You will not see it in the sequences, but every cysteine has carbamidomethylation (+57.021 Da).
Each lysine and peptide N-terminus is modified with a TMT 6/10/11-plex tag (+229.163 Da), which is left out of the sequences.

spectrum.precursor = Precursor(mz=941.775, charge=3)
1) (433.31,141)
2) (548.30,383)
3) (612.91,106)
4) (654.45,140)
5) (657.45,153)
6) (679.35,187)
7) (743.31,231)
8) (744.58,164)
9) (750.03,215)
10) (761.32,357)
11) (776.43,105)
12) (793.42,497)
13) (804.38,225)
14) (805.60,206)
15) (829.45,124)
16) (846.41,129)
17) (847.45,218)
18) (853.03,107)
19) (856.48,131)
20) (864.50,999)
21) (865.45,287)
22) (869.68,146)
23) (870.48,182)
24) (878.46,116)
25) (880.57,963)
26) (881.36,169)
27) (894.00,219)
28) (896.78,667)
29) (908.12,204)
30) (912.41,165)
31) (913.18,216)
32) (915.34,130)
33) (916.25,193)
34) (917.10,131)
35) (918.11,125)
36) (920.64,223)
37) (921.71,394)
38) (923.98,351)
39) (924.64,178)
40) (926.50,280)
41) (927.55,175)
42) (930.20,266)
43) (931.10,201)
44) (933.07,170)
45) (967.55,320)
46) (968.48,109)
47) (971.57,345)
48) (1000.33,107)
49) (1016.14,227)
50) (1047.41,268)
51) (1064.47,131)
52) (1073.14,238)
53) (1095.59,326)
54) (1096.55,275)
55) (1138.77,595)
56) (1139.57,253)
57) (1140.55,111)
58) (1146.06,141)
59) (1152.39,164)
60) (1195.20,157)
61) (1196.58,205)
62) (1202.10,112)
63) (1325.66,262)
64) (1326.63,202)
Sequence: QIGEFYGATECNCSIANMDGK [0.99]
Modifications: only the fixed ones | Matched intensity: 54% | Bond coverage: 15 of 20 | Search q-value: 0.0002 | Protein: Long-chain fatty acid transport protein 1 (SLC27A1, Q6PCB7) | Protein positions: 382-402 | Organism: Homo sapiens | Stretches of unproven order: Q1-E4, G7-A8, G20-K21
Fragment matches:
| m/z | ion |
|---|---|
| 864.50 | y6 |
| 880.57 | b13^2+ |
| 1138.77 | b18^2+ |
| 793.42 | y5 |
| 548.30 | y3 |
| 923.98 | b14^2+ |
| 971.57 | b15-H2O^2+ |
| 1095.59 | b8 |
| 967.55 | b6 |
| 865.45 | y6 13C |
| 1096.55 | b8 13C |
| 1325.66 | b10 |
| 1073.14 | b17^2+ |
| 743.31 | b11^2+ |
| 1016.14 | b16^2+ |
| 804.38 | b5 |
| 847.45 | y6-NH3 |
| 750.03 | y11^2+ |
| 1196.58 | b9 |
| 1326.63 | b10 13C |
| 679.35 | y4 |
| 657.45 | b4 |
| 433.31 | y2 |
| 654.45 | b10-H2O^2+ |
| 846.41 | y6-H2O |
| 968.48 | b6 13C |
| 612.91 | y9^2+ |
| 776.43 | y5-NH3 or a5 |

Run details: The sample originates from Homo sapiens. Sample details: fraction: 2. Protease for the digest: trypsin. Note that the data were acquired on Orbitrap Fusion Lumos with CID fragmentation. Low-resolution MS/MS; allow 0.5 m/z on fragment masses.